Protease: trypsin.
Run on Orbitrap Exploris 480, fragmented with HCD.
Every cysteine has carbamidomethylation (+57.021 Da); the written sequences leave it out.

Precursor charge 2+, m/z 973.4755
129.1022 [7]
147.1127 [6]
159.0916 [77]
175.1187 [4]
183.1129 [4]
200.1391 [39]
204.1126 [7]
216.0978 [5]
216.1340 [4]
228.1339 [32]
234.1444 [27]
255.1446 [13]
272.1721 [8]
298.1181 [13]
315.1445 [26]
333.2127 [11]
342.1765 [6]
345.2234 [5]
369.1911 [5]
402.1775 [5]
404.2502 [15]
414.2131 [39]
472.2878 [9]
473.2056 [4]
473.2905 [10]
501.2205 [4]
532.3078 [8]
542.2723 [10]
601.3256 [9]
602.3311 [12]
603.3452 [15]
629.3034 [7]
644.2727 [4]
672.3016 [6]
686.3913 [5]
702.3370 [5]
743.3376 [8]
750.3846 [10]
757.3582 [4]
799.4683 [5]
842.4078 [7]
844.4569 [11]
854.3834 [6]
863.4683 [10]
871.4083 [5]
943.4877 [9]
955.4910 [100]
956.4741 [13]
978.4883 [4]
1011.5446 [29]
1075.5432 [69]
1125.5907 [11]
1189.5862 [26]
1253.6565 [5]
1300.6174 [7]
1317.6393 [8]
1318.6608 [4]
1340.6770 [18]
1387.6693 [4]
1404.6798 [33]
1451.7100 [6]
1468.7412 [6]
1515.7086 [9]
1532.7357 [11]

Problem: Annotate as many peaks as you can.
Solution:
| m/z | ion |
|---|---|
| 147.1127 | y1 |
| 234.1444 | y2 |
| 333.2127 | y3 |
| 404.2502 | y4 |
| 532.3078 | y5 |
| 603.3452 | y6 |
| 750.3846 | y7 |
| 863.4683 | y8 |
| 978.4883 | y9 |
| 1075.5432 | y10 |
| 1189.5862 | y11 |
| 1317.6393 | y12 |
| 1404.6798 | y13 |
| 1532.7357 | y14 |
| 228.1339 | b2 |
| 414.2131 | b3 |
| 542.2723 | b4 |
| 629.3034 | b5 |
| 757.3582 | b6 |
| 871.4083 | b7 |
| 129.1022 | y1-18 |
| 216.1340 | y2-18 |
| 799.4683 | y8-64 |
| 1011.5446 | y10-64 |
| 1125.5907 | y11-64 |
| 1300.6174 | y12-17 |
| 1340.6770 | y13-64 |
| 1468.7412 | y14-64 |
| 1515.7086 | y14-17 |
| 854.3834 | b7-17 |
| 200.1391 | a2 |
| 216.0978 | int. QS |
| 315.1445 | int. WQ |
| 402.1775 | int. WQS |
| 473.2056 | int. PDLM[+15.9949] |
| 672.3016 | int. PDLM[+15.9949]AQ |
| 159.0916 | imm(W) |

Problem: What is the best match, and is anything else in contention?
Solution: {"NLWQSQNPDLM[+15.9949]AQAVSK": "high"}

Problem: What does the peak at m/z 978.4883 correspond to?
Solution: The peak at m/z 978.4883 belongs to y9, i.e. the last 9 residues (DLMAQAVSK), charge 1+.

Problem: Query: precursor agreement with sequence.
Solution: Compared with the calculated m/z (973.4755), the error amounts to 0.0 ppm.

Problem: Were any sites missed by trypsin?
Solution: No site was missed.

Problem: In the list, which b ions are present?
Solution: b2, b3, b4, b5, b6 and b7.